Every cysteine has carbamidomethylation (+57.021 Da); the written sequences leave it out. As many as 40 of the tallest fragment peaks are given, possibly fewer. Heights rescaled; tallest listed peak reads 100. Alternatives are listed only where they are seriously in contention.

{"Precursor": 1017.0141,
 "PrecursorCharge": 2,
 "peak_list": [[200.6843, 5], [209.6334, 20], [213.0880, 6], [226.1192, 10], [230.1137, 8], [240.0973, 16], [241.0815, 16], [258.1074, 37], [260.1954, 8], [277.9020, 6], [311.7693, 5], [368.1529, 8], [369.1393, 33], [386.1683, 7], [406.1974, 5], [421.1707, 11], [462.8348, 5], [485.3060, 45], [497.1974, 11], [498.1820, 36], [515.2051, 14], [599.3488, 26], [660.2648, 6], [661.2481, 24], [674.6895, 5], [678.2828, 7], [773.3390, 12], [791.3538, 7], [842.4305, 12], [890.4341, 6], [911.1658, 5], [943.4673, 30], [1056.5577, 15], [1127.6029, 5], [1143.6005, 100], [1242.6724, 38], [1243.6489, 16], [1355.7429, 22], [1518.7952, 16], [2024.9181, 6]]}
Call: QEQEYLVSLTQDNPQIK, very high
Modified residues: none
Chemical formula: C88H141N23O32
Monoisotopic mass: 2032.0113 Da
Precursor error: +1.2 ppm
Matched intensity: 87%
Bond coverage: 12 of 16
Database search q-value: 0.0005
Measured neutral mass: 2032.014 Da
Order taken from the database: Q1-E2, Q11-D12, P14-Q15, I16-K17
Peak labels:
| m/z | ion |
|---|---|
| 226.1192 | internal PQ |
| 230.1137 | a2 |
| 240.0973 | b2-H2O |
| 241.0815 | b2-NH3 |
| 258.1074 | b2 |
| 260.1954 | y2 |
| 368.1529 | b3-H2O |
| 369.1393 | b3-NH3 |
| 386.1683 | b3 |
| 406.1974 | internal EYL |
| 421.1707 | internal QEY |
| 485.3060 | y4 |
| 497.1974 | b4-H2O |
| 498.1820 | b4-NH3 |
| 515.2051 | b4 |
| 599.3488 | y5 |
| 660.2648 | b5-H2O |
| 661.2481 | b5-NH3 |
| 678.2828 | b5 |
| 773.3390 | b6-H2O |
| 791.3538 | b6 |
| 842.4305 | y7 |
| 890.4341 | b7 |
| 943.4673 | y8 |
| 1056.5577 | y9 |
| 1143.6005 | y10 |
| 1242.6724 | y11 |
| 1355.7429 | y12 |
| 1518.7952 | y13 |

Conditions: Species in the dataset: Synechococcus sp. and Picosynechococcus sp. PCC 7002. Sample conditions: strain: PCC 7002; material: cells; medium: A+ medium, 37 °C, continuous light; treatment: biotin-phenol 2.5 mM 30 min then H2O2 10 mM 1 min (APEX2 labelling); extract: streptavidin enrichment of biotinylated proteins, on-bead trypsin digest. Proteolysis: trypsin. Run on Q Exactive HF-X. Peaks come from MaxQuant's processed lists, in which most multiply charged fragments are given as 1+.